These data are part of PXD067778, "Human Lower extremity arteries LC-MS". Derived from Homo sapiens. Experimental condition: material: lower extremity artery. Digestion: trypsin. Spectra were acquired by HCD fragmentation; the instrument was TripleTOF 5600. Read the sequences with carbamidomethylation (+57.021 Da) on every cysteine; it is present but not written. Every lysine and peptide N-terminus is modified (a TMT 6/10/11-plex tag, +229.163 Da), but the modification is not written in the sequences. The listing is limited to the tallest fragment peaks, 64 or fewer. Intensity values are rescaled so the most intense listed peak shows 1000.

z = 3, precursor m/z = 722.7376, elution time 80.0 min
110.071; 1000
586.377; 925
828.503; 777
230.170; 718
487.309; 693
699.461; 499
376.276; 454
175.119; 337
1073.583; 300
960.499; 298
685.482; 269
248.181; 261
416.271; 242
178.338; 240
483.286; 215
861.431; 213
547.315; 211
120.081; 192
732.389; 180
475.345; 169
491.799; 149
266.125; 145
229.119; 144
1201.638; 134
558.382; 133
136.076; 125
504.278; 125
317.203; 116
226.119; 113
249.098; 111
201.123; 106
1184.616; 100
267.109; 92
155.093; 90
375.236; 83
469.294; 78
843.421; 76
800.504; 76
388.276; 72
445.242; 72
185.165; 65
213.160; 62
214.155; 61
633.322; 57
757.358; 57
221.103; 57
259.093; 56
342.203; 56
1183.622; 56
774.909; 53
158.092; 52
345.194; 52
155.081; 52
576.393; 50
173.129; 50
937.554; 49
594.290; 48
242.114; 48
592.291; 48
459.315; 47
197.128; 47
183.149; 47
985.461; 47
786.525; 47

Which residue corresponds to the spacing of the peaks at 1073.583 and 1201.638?
The gap equals 128.055 and corresponds to glutamine (Q), which has a residue mass of 128.059.

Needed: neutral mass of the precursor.
Subtract 1.00728 from the m/z and multiply the result by 3: 2165.191 Da.

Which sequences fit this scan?
SVAVLEHQLVEVEETVR, probability 0.99

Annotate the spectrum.
110.07 (Imm-H) | 158.09 (y1-17) | 173.13 (int. TV-28) | 175.12 (y1) | 185.17 (int. VL-28) | 201.12 (int. TV) | 213.16 (int. VL) | 229.12 (int. VE) | 230.17 (whole tag) | 249.10 (int. EH-18) | 259.09 (int. EE) | 266.13 (int. HQ) | 267.11 (int. EH) | 317.20 (b1) | 342.20 (int. VLE) | 375.24 (y3) | 388.28 (a2) | 416.27 (b2) | 459.32 (a3) | 469.29 (b3-18) | 483.29 (b7^2) | 487.31 (b3) | 504.28 (y4) | 547.32 (b8^2) | 558.38 (a4) | 586.38 (b4) | 633.32 (y5) | 699.46 (b5) | 732.39 (y6) | 800.50 (a6) | 828.50 (b6) | 843.42 (y7-18) | 861.43 (y7) | 960.50 (y8) | 1073.58 (y9) | 1184.62 (y10-17) | 1201.64 (y10)

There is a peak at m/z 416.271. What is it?
The m/z 416.271 peak is b2, meaning the first 2 residues (SV), charge 1+.